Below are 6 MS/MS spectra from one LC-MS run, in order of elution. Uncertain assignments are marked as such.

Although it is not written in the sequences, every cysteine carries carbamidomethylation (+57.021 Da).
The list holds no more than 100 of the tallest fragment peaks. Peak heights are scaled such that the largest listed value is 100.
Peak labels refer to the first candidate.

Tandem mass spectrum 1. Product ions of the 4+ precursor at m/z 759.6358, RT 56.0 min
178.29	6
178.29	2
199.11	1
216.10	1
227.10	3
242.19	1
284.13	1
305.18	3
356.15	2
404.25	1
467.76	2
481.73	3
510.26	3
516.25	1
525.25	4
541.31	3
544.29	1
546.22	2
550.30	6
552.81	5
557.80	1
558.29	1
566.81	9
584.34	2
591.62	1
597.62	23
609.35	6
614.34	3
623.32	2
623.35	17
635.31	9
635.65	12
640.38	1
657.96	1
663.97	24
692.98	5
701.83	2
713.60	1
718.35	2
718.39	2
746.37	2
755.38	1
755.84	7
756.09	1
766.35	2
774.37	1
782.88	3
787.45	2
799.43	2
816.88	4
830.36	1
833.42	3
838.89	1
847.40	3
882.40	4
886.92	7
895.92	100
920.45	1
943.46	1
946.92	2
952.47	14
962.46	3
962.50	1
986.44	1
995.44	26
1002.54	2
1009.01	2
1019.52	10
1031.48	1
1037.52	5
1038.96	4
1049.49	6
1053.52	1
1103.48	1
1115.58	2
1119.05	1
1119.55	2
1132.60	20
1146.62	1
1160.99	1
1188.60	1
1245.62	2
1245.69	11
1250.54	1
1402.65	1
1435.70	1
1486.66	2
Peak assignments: 305.18 (y3 +SAK) | 404.25 (y4 +V) | 541.31 (y5 +H) | 640.38 (y6 +V) | 787.45 (y7 +F) | 1002.54 (y9 +SQ) | 1188.60 (y11 +GE) | 1245.62 (y12 +G) | 623.32 (y12++) | 1435.70 (y13 +W(+3.99)) | 718.35 (y13++) | 782.88 (y14++ +E) | 847.40 (y15++ +E) | 895.92 (y16++ +P) | 597.62 (y16+++) | 952.47 (y17++ +L) | 635.31 (y17+++) | 1009.01 (y18++ +I) | 1037.52 (y19++ +G) | 1119.05 (y20++ +Y) | 746.37 (y20+++) | 584.34 (b5) | 799.43 (b7 +SQ) | 962.50 (b8 +Y) | 1019.52 (b9 +G) | 510.26 (b9++) | 1132.60 (b10 +I) | 566.81 (b10++) | 1245.69 (b11 +L) | 623.35 (b11++) | 838.89 (y15-NH3++) | 886.92 (y16-H2O++) | 943.46 (y17-H2O++) | 1115.58 (b10-NH3) | 557.80 (b10-H2O++) | 558.29 (b10-NH3++) | 614.34 (b11-H2O++) | 755.38 (prec-NH3++++) | 199.11 (PE-CO internal) | 216.10 (SQ internal) | 227.10 (PE internal) | 356.15 (PEE internal) | 546.22 (PEEW(+3.99) internal) | 635.65 (y17+++ M+1) | 1119.55 (y20++ M+1)
Sequence: VKNELSQYGILPEEW(+3.99)GGESQFVHVSAK
Estimated probability: 0.90
PTMs: oxidation to kynurenine on W15
Protein: Translation initiation factor IF-2 (infB, P0A706)
Location: 510-536

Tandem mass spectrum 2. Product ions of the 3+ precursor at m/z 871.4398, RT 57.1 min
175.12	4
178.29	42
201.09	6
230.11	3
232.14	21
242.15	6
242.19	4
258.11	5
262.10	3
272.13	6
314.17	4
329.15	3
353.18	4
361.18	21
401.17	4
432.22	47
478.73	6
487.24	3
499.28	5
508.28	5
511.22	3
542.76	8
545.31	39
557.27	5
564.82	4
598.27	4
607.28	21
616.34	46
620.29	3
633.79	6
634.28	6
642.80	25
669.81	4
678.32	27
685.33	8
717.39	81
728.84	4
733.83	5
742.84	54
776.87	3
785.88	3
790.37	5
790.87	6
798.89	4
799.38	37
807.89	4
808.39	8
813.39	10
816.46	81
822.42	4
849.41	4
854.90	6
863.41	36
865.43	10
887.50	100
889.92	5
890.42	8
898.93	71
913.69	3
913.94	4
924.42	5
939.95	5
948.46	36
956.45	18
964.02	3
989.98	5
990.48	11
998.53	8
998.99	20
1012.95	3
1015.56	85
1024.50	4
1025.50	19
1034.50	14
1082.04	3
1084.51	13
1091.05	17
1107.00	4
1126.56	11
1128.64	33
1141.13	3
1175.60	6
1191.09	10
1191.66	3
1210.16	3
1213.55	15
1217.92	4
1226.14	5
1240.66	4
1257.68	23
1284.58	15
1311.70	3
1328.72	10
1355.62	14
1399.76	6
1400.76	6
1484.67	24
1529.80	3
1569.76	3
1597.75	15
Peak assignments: 175.12 (y1 +R) | 232.14 (y2 +G) | 361.18 (y3 +E) | 432.22 (y4 +A) | 545.31 (y5 +I) | 616.34 (y6 +A) | 717.39 (y7 +T) | 816.46 (y8 +V) | 887.50 (y9 +A) | 1015.56 (y10 +Q) | 508.28 (y10++) | 1128.64 (y11 +L) | 564.82 (y11++) | 1257.68 (y12 +E) | 1328.72 (y13 +A) | 1399.76 (y14 +A) | 557.27 (b4) | 685.33 (b5 +Q) | 813.39 (b6 +Q) | 956.45 (b7 +E(+14.02)) | 478.73 (b7++) | 1084.51 (b8 +Q) | 542.76 (b8++) | 1213.55 (b9 +E) | 607.28 (b9++) | 1284.58 (b10 +A) | 642.80 (b10++) | 1355.62 (b11 +A) | 678.32 (b11++) | 1484.67 (b12 +E) | 742.84 (b12++) | 1597.75 (b13 +L) | 799.38 (b13++) | 863.41 (b14++ +Q) | 898.93 (b15++ +A) | 948.46 (b16++ +V) | 998.99 (b17++ +T) | 1034.50 (b18++ +A) | 1091.05 (b19++ +I) | 1126.56 (b20++ +A) | 1191.09 (b21++ +E) | 998.53 (y10-NH3) | 499.28 (y10-H2O++) | 1240.66 (y12-NH3) | 1311.70 (y13-NH3) | 598.27 (b9-H2O++) | 633.79 (b10-H2O++) | 634.28 (b10-NH3++) | 669.81 (b11-NH3++) | 733.83 (b12-H2O++) | 790.37 (b13-H2O++) | 790.87 (b13-NH3++) | 854.90 (b14-NH3++) | 889.92 (b15-H2O++) | 890.42 (b15-NH3++) | 939.95 (b16-NH3++) | 989.98 (b17-H2O++) | 990.48 (b17-NH3++) | 1025.50 (b18-H2O++) | 1082.04 (b19-H2O++) | 1569.76 (a13) | 865.43 (prec-H2O+++) | 201.09 (EA internal) | 230.11 (QE-CO internal) | 242.15 (LQ internal) | 258.11 (QE internal) | 272.13 (QE(+14.02) internal) | 314.17 (AEL internal) | 329.15 (QEA internal) | 401.17 (E(+14.02)QE internal) | 1400.76 (y14 M+1)
Sequence: E(+14.02)RQEQQE(+14.02)QEAAELQAVTAIAEGR
Estimated probability: 0.35
Other candidates: ERQE(+14.02)QQE(+14.02)QEAAELQAVTAIAEGR, probability 0.35; ER(+14.02)QEQQE(+14.02)QEAAELQAVTAIAEGR, probability 0.20
Protein: DNA-directed RNA polymerase subunit omega (rpoZ, P0A802)
Location: 68-90

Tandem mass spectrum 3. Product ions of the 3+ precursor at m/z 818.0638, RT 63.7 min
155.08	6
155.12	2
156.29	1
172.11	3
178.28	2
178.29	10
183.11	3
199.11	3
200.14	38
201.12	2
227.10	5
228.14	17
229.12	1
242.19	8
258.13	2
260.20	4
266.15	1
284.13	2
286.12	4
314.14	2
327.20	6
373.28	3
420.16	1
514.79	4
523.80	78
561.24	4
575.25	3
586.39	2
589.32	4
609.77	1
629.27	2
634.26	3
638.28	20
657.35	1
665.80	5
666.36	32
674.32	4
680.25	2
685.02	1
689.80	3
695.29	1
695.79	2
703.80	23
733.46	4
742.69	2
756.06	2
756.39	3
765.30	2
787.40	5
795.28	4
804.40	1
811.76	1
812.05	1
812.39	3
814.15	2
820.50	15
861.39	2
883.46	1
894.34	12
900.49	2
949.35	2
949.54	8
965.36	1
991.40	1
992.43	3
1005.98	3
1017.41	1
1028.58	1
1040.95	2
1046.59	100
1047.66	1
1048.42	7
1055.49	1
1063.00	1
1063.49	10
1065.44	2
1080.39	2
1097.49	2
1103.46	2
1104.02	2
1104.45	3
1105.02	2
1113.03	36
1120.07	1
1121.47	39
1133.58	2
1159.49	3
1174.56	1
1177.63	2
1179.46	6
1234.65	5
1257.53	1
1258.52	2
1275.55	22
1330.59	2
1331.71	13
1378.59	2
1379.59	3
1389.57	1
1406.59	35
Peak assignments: 260.20 (y2 +LK) | 373.28 (y3 +L) | 586.39 (y5 +NV) | 733.46 (y6 +F) | 820.50 (y7 +S) | 949.54 (y8 +E) | 1046.59 (y9 +P) | 523.80 (y9++) | 1177.63 (y10 +M) | 589.32 (y10++) | 1234.65 (y11 +G) | 1331.71 (y12 +P) | 666.36 (y12++) | 1005.98 (y18++) | 1063.49 (y19++ +D) | 1113.03 (y20++ +V) | 228.14 (b2 +NI) | 327.20 (b3 +V) | 861.39 (b8) | 992.43 (b9 +M) | 1121.47 (b10 +E) | 561.24 (b10++) | 609.77 (b11++ +P) | 1275.55 (b12 +G) | 638.28 (b12++) | 1406.59 (b13 +M) | 703.80 (b13++) | 242.19 (y2-H2O) | 1028.58 (y9-H2O) | 514.79 (y9-H2O++) | 657.35 (y12-H2O++) | 1104.02 (y20-H2O++) | 1103.46 (b10-H2O) | 1104.45 (b10-NH3) | 1257.53 (b12-H2O) | 1258.52 (b12-NH3) | 629.27 (b12-H2O++) | 1389.57 (b13-NH3) | 695.29 (b13-NH3++) | 200.14 (a2) | 1378.59 (a13) | 812.05 (prec-H2O+++) | 812.39 (prec-NH3+++) | 155.08 (PG internal) | 199.11 (EP-CO internal) | 227.10 (EP internal) | 284.13 (EPG internal) | 286.12 (PGM internal) | 314.14 (PES internal) | 420.16 (GN(-17.03)HQ internal) | 575.25 (PESFN internal) | 674.32 (PESFNV internal) | 695.79 (b13-NH3++ M+1) | 1379.59 (a13 M+1)
Sequence: NIVDGN(-17.03)HQMEPGMPESFNVLLK
Estimated probability: 0.55
Other candidates: NIVDGNHQ(-17.03)MEPGMPESFNVLLK, probability 0.15

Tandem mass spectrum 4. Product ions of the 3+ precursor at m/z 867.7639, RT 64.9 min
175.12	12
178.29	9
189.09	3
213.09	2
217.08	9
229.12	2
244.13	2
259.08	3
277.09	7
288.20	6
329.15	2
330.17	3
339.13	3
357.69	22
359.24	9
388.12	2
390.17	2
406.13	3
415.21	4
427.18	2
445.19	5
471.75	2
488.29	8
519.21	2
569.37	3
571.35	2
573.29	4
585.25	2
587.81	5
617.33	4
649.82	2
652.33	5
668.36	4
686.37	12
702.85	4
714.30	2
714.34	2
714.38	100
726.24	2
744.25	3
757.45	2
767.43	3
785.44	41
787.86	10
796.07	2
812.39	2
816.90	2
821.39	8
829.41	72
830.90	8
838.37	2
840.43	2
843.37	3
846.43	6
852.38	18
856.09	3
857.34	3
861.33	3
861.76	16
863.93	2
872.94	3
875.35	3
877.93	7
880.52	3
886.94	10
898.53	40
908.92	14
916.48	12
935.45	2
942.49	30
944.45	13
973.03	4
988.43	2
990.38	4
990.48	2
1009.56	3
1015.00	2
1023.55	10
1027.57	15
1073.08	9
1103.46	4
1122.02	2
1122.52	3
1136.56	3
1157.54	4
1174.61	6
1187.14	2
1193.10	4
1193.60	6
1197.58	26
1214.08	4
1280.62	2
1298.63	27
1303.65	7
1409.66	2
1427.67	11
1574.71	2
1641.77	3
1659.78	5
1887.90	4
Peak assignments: 175.12 (y1 +R) | 288.20 (y2 +I) | 359.24 (y3 +A) | 488.29 (y4 +E) | 617.33 (y5 +E) | 714.38 (y6 +P) | 357.69 (y6++) | 829.41 (y7 +D) | 415.21 (y7++) | 942.49 (y8 +I) | 471.75 (y8++) | 1197.58 (y11 +N(-17.03)GT) | 1298.63 (y12 +T) | 649.82 (y12++) | 1427.67 (y13 +E) | 714.34 (y13++) | 1574.71 (y14 +M(+15.99)) | 787.86 (y14++) | 852.38 (y15++ +E) | 908.92 (y16++ +I) | 1015.00 (y18++ +LV) | 1136.56 (y20++ +DK) | 1193.10 (y21++ +L) | 217.08 (b2 +TD) | 330.17 (b3 +L) | 445.19 (b4 +D) | 573.29 (b5 +K) | 686.37 (b6 +L) | 785.44 (b7 +V) | 898.53 (b8 +I) | 1027.57 (b9 +E) | 1174.61 (b10 +M(+15.99)) | 587.81 (b10++) | 1303.65 (b11 +E) | 652.33 (b11++) | 702.85 (b12++ +T) | 1659.78 (b15 +N(-17.03)GT) | 886.94 (b16++ +I) | 1887.90 (b17 +D) | 944.45 (b17++) | 1122.02 (b20++ +PEE) | 1157.54 (b21++ +A) | 1214.08 (b22++ +I) | 812.39 (y7-NH3) | 1280.62 (y12-H2O) | 1409.66 (y13-H2O) | 843.37 (y15-H2O++) | 427.18 (b4-H2O) | 668.36 (b6-H2O) | 767.43 (b7-H2O) | 880.52 (b8-H2O) | 1009.56 (b9-H2O) | 1641.77 (b15-H2O) | 821.39 (b15-H2O++) | 877.93 (b16-H2O++) | 935.45 (b17-H2O++) | 189.09 (a2) | 757.45 (a7) | 846.43 (prec-CH4SO+++) | 861.76 (prec-H2O+++) | 213.09 (DP internal) | 229.12 (DL internal) | 244.13 (DK internal) | 259.08 (EM(+15.99)-H2O internal) | 277.09 (EM(+15.99) internal) | 388.12 (EM(+15.99)E-H2O internal) | 390.17 (IEM(+15.99) internal) | 406.13 (EM(+15.99)E internal) | 519.21 (IEM(+15.99)E internal) | 1122.52 (b20++ M+1) | 1193.60 (y21++ M+1)
Sequence: TDLDKLVIEM(+15.99)ETN(-17.03)GTIDPEEAIR
Estimated probability: 0.70

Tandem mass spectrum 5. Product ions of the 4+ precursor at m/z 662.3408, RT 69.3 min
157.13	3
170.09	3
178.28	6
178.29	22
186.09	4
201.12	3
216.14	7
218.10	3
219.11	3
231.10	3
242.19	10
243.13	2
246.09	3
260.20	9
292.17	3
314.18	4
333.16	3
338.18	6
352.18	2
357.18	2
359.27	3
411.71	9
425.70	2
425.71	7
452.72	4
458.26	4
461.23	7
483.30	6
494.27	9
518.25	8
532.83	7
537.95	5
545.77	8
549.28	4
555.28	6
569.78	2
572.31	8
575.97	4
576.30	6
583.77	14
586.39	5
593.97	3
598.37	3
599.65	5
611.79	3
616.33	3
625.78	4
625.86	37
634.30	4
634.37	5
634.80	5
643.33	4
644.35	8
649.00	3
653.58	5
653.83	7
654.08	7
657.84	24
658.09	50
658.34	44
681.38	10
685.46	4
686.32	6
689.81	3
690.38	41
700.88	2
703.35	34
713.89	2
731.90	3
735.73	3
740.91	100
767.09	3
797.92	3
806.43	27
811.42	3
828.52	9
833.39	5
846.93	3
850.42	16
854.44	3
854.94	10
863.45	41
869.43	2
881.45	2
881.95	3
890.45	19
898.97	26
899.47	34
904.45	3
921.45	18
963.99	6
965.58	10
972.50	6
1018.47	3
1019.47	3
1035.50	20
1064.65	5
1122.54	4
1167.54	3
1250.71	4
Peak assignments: 260.20 (y2 +LK) | 359.27 (y3 +V) | 586.39 (y5 +NI) | 685.46 (y6 +V) | 828.52 (y7 +E(+14.02)) | 965.58 (y8 +H) | 483.30 (y8++) | 1064.65 (y9 +V) | 532.83 (y9++) | 1250.71 (y11 +GE) | 625.86 (y11++) | 690.38 (y12++ +E) | 740.91 (y13++ +T) | 494.27 (y13+++) | 806.43 (y14++ +M) | 537.95 (y14+++) | 863.45 (y15++ +N) | 575.97 (y15+++) | 898.97 (y16++ +A) | 599.65 (y16+++) | 972.50 (y17++ +F) | 216.14 (b2 +SK) | 458.26 (b4 +LE) | 572.31 (b5 +N) | 703.35 (b6 +M) | 352.18 (b6++) | 850.42 (b7 +F) | 425.71 (b7++) | 921.45 (b8 +A) | 461.23 (b8++) | 1035.50 (b9 +N) | 518.25 (b9++) | 583.77 (b10++ +M) | 634.30 (b11++ +T) | 242.19 (y2-H2O) | 681.38 (y12-H2O++) | 731.90 (y13-H2O++) | 854.44 (y15-H2O++) | 854.94 (y15-NH3++) | 890.45 (y16-NH3++) | 963.99 (y17-NH3++) | 555.28 (b5-NH3) | 686.32 (b6-NH3) | 833.39 (b7-NH3) | 452.72 (b8-NH3++) | 1018.47 (b9-NH3) | 625.78 (b11-NH3++) | 689.81 (b12-H2O++) | 657.84 (prec-H2O++++) | 658.09 (prec-NH3++++) | 186.09 (AN internal) | 218.10 (NM-CO internal) | 219.11 (FA internal) | 231.10 (TE internal) | 243.13 (LE internal) | 246.09 (NM internal) | 333.16 (FAN internal) | 357.18 (LEN internal) | 576.30 (y15+++ M+1) | 634.80 (b11++ M+1) | 658.34 (prec-NH3++++ M+1) | 899.47 (y16++ M+1) | 1019.47 (b9-NH3 M+1)
Sequence: SKLENMFANMTEGEVHE(+14.02)VNIVLK
Estimated probability: 0.90
PTMs: methylation on E17
Protein: Translation initiation factor IF-2 (infB, P0A706)
Location: 672-694

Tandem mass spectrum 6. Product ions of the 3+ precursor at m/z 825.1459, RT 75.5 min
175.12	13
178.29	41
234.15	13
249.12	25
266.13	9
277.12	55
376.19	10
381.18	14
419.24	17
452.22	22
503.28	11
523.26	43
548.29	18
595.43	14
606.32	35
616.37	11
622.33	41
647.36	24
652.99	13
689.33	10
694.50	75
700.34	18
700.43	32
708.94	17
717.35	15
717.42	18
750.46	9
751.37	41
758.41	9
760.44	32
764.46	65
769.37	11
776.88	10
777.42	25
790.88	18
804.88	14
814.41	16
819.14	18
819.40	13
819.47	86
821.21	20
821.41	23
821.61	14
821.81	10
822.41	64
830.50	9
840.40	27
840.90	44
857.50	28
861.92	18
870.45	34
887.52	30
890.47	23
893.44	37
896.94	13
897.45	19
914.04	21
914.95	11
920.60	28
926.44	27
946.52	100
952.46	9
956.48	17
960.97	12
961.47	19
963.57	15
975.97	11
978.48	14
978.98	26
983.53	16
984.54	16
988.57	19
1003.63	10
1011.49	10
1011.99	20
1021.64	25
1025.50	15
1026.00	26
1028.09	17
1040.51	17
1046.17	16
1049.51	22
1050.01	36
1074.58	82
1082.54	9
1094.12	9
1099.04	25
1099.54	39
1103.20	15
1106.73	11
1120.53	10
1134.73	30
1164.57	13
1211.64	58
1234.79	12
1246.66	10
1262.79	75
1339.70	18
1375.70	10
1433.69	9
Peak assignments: 175.12 (y1 +R) | 419.24 (y3 +ML) | 548.29 (y4 +E) | 647.36 (y5 +V) | 760.44 (y6 +L) | 946.52 (y7 +W) | 1074.58 (y8 +Q) | 1211.64 (y9 +H) | 606.32 (y9++) | 1339.70 (y10 +Q) | 777.42 (y12++ +TL) | 890.47 (y14++ +PE) | 595.43 (b5) | 694.50 (b6 +V) | 920.60 (b8 +PE) | 1021.64 (b9 +T) | 1134.73 (b10 +L) | 1262.79 (b11 +Q) | 700.43 (b12++ +H) | 764.46 (b13++ +Q) | 857.50 (b14++ +W) | 914.04 (b15++ +L) | 963.57 (b16++ +V) | 1028.09 (b17++ +E) | 1003.63 (b9-H2O) | 1106.73 (a10) | 1234.79 (a11) | 819.14 (prec-H2O+++) | 819.47 (prec-NH3+++) | 266.13 (QH internal)
Sequence: RVLIIVPETLQHQWLVEMLR
Estimated probability: 0.99
PTMs: none
Protein: RNA polymerase-associated protein RapA (rapA, P60241)
Location: 202-221

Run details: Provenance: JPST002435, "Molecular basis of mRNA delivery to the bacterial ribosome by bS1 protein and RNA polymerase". Sample species: Escherichia coli. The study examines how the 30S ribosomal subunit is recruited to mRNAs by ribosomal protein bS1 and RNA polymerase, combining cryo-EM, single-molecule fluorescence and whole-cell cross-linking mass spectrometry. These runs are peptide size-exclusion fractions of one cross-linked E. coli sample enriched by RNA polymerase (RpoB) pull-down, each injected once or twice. The sample: fraction: peptide SEC fraction 7. Protein digestion was performed with trypsin. Run on Orbitrap Fusion Lumos, fragmented with HCD.